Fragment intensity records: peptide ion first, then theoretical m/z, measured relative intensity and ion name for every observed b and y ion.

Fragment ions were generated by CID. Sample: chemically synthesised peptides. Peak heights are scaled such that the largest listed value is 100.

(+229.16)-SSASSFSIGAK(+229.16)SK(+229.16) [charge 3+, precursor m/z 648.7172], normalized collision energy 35
'474.816' '100' (y5^2), '814.475' '86' (y12^2), '741.422' '80' (b11^2), '770.959' '75' (y11^2), '463.308' '67' (y2)
'531.358' '62' (y6^2), '475.271' '58' (b3), '735.440' '56' (y10^2), '948.624' '56' (y5), '574.874' '46' (y7^2)
'784.938' '45' (b12^2), '376.276' '43' (y1), '883.436' '37' (b7), '446.305' '35' (y4^2), '410.786' '34' (y3^2)
'562.303' '33' (b4), '691.924' '32' (y9^2), '820.566' '23' (y3), '317.202' '21' (b1), '996.520' '21' (b8)
'796.404' '20' (b6), '404.234' '17' (b2), '891.603' '17' (y4), '1053.541' '11' (b9), '1124.578' '11' (b10)
'1061.708' '9' (y6), '1148.740' '9' (y7), '1295.809' '4' (y8), '188.642' '2' (y1^2)

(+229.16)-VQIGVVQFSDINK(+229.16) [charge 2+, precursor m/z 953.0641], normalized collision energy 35
'603.403' '100' (y3), '376.276' '89' (y1), '457.297' '84' (b2), '1335.747' '84' (y10), '726.471' '71' (b5)
'825.540' '69' (b6), '1179.657' '66' (y8), '1302.725' '62' (b10), '627.403' '61' (b4), '570.381' '51' (b3)
'805.462' '44' (y5), '788.948' '34' (y12^2), '1100.667' '34' (b8), '490.319' '33' (y2), '1448.831' '33' (y11)
'1576.890' '33' (y12), '1080.589' '31' (y7), '329.239' '28' (b1), '718.430' '28' (y4), '1187.699' '23' (b9)
'1529.853' '20' (b12), '1278.725' '18' (y9), '1415.810' '15' (b11), '476.769' '10' (y6^2), '590.332' '7' (y8^2)
'639.866' '5' (y9^2), '668.377' '5' (y10^2)

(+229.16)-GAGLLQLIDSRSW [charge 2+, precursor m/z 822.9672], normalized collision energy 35
'535.262' '100' (y4), '1110.672' '95' (b9), '769.477' '25' (b6), '677.406' '24' (b11^2), '882.561' '18' (b7)
'528.334' '16' (b4), '995.645' '16' (b8), '641.418' '14' (b5), '720.922' '10' (b12^2), '415.250' '8' (b3)
'1117.600' '8' (y9), '650.289' '7' (y5), '876.457' '6' (y7), '358.229' '5' (b2), '763.373' '5' (y6)
'1287.706' '5' (y11), '1004.516' '4' (y8), '287.192' '3' (b1), '292.129' '3' (y2), '1197.704' '2' (b10)
'1230.684' '2' (y10), '1358.743' '2' (y12), '448.230' '1' (y3)

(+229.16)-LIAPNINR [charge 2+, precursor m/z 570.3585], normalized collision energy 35
'797.463' '100' (y7), '527.375' '77' (b3), '684.379' '61' (y6), '343.254' '58' (b1), '456.338' '54' (b2)
'613.342' '39' (y5), '738.471' '38' (b5), '965.598' '29' (b7), '851.555' '24' (b6), '175.119' '11' (y1)
'342.693' '4' (y6^2), '289.162' '3' (y2), '402.246' '3' (y3), '516.289' '2' (y4), '624.428' '2' (b4)

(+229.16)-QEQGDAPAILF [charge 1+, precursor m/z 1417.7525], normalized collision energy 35
'787.378' '100' (b5), '1252.673' '73' (b10), '1139.589' '63' (b9), '858.415' '52' (b6), '1026.505' '28' (b8)
'615.330' '8' (b3), '487.271' '6' (b2), '672.351' '4' (b4), '955.468' '4' (b7), '931.488' '1' (y9)

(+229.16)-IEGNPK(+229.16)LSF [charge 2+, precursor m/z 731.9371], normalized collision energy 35
'605.882' '100' (b7^2), '649.398' '80' (b8^2), '549.340' '79' (b6^2), '820.513' '64' (y5), '991.577' '59' (y7)
'643.361' '56' (b4), '1120.620' '55' (y8), '472.297' '43' (b2), '343.254' '26' (b1), '529.318' '11' (b3)
'934.556' '10' (y6), '740.414' '2' (b5), '253.118' '1' (y2), '496.292' '1' (y7^2)